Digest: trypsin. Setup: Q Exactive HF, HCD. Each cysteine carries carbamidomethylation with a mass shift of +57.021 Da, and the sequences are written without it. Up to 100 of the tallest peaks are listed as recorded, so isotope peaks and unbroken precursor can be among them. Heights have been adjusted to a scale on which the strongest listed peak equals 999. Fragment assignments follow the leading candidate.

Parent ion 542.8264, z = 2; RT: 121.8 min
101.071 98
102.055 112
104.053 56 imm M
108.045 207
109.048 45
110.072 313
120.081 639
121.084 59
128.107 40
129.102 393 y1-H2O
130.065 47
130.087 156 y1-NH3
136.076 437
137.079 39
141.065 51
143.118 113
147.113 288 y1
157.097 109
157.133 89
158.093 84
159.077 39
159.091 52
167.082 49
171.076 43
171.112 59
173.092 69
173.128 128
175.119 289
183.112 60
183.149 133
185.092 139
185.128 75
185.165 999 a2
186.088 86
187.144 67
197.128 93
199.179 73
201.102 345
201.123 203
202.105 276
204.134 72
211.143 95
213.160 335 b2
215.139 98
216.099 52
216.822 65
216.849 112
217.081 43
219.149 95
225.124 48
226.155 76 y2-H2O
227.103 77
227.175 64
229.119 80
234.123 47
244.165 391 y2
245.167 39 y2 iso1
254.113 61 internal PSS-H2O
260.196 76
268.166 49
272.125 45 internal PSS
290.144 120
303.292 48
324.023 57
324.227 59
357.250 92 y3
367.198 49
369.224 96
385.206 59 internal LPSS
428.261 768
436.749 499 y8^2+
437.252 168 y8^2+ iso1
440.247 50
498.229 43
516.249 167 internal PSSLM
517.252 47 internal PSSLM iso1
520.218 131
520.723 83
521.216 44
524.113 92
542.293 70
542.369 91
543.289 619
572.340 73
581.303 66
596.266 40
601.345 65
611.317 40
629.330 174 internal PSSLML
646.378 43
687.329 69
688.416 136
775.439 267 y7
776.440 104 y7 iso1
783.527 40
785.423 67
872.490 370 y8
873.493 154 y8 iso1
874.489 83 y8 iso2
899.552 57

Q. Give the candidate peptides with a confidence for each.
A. VLPSSLMLPK - 99%

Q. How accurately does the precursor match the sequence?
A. The computed m/z is 542.8254; the error is therefore +1.9 ppm.

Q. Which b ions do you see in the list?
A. b2.

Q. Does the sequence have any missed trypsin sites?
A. Missed cleavages: none.

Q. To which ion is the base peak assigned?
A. m/z 185.165 is identified as a2, representing the first 2 residues (VL), charge 1+, minus CO.